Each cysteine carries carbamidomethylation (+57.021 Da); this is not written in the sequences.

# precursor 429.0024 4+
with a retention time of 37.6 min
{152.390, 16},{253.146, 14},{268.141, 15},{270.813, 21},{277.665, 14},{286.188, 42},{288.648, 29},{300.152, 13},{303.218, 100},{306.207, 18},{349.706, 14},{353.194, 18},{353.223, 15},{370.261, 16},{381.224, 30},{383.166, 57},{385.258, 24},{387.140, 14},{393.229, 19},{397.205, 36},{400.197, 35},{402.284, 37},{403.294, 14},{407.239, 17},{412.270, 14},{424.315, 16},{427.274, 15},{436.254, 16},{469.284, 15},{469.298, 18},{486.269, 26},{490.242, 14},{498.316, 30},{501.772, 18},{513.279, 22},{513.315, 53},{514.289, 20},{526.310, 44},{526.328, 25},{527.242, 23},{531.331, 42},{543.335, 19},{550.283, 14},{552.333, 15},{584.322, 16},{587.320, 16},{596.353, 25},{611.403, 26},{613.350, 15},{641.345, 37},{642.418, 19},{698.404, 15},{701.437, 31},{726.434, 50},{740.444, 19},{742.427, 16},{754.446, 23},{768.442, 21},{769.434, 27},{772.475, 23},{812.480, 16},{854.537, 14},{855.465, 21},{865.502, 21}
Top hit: QATKDAGRIAGLEVKR, probable, 90%
Theoretical neutral mass: 1711.9693 Da; Intensity explained: 25%; Bond coverage: 5 of 15; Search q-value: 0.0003
Peak assignments: 303.218 is y2 | 513.315 is y4-H2O | 286.188 is y2-NH3 | 531.331 is y4 | 402.284 is y3 | 400.197 is internal DAGR | 701.437 is y6 | 385.258 is y3-NH3 | 772.475 is y7

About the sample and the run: Protein digestion was performed with trypsin.